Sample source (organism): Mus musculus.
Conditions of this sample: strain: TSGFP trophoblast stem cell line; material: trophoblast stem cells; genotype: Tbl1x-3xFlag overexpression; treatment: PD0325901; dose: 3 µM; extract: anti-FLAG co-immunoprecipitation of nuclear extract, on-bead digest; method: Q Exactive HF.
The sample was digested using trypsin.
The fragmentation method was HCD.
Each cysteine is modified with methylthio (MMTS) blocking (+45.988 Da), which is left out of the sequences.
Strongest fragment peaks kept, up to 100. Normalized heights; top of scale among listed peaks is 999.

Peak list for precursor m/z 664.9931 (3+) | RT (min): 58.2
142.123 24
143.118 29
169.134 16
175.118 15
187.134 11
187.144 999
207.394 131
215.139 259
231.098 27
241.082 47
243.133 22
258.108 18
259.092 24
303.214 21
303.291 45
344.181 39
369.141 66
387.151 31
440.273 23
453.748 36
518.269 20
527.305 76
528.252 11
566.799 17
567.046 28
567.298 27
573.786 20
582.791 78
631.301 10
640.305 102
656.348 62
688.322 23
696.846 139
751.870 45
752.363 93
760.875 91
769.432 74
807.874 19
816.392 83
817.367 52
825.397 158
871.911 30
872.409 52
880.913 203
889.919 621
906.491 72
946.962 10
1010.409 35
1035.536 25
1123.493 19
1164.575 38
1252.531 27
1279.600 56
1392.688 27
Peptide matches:
- TIEEQLDEEHLESHRK [99%]
Mods: none | Molecular formula: C83H133N25O32 | Precursor mass error: +1.3 ppm | Bond coverage: 13 of 15 | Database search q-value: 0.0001 | Species: Mus musculus | Precursor neutral mass: 1991.957 Da | Order not fixed by the main ion series: T1-I2, R15-K16
Assignments: 187.144 = a2, 215.139 = b2, 231.098 = internal-EE-CO, 241.082 = internal-EE-H2O, 243.133 = internal-IE, 258.108 = internal-EQ, 259.092 = internal-EE, 303.214 = y2, 344.181 = b3, 369.141 = internal-EEQ-H2O, 387.151 = internal-EEQ, 440.273 = y3, 453.748 = y7++, 518.269 = y8++, 527.305 = y4, 573.786 = y9-H2O++, 582.791 = y9++, 631.301 = y10-H2O++, 640.305 = y10++, 656.348 = y5, 696.846 = y11++, 751.870 = y12-H2O++, 752.363 = y12-NH3++, 760.875 = y12++, 769.432 = y6, 816.392 = y13-H2O++, 825.397 = y13++, 880.913 = y14-H2O++, 889.919 = y14++, 906.491 = y7, 1035.536 = y8, 1164.575 = y9, 1279.600 = y10, 1392.688 = y11